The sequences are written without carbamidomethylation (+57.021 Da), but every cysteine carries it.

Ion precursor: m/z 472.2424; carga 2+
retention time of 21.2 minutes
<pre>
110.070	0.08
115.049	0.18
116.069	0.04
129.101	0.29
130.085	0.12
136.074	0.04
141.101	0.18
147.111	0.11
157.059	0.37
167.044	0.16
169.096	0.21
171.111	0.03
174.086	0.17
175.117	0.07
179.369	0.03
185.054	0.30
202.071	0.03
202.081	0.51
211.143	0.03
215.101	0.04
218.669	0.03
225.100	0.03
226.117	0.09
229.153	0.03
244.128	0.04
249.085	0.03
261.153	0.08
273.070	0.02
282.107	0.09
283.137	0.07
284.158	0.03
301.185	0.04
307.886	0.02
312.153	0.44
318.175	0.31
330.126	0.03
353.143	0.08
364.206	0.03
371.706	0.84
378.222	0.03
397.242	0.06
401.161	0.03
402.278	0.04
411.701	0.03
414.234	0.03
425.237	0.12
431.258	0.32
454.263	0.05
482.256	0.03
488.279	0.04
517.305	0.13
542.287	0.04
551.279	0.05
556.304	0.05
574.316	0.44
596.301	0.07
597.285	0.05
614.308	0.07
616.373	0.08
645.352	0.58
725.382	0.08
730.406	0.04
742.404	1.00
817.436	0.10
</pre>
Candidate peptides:
- SNPAE(me)LGNK (90%)
Mods: methylation on E5
Elemental formula: C39H66N12O15
Theoretical neutral mass: 942.4771 Da
Bonds covered: 7 of 8
Protein's organism: Flavobacterium johnsoniae
Order taken from the database: S1-N2
Ions assigned: 129.101 [y1-H2O], 130.085 [y1-NH3], 141.101 [internal PA-CO], 147.111 [y1], 169.096 [internal PA], 171.111 [internal LG], 174.086 [a2], 185.054 [b2-NH3], 202.081 [b2], 215.101 [internal AE(me)], 244.128 [y2-NH3], 261.153 [y2], 282.107 [b3-NH3], 283.137 [internal NPA], 312.153 [internal PAE(me)], 318.175 [y3], 353.143 [b4-NH3], 371.706 [y7²⁺], 414.234 [y4-NH3], 425.237 [internal PAE(me)L], 431.258 [y4], 482.256 [internal PAE(me)LG], 556.304 [y5-H2O], 574.316 [y5], 596.301 [internal PAE(me)LGN], 645.352 [y6], 725.382 [y7-NH3], 742.404 [y7]

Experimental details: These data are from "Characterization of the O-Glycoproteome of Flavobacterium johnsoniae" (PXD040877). This sample is of Flavobacterium johnsoniae UW101 origin. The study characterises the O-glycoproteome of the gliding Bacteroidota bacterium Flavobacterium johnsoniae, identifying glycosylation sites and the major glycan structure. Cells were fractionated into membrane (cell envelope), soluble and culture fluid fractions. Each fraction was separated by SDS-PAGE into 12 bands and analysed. Sample conditions: strain: UW101; material: soluble fraction; extract: SDS-PAGE gel bands, trypsin digest. Peptides were generated by digestion with trypsin. Run on Orbitrap Fusion Lumos.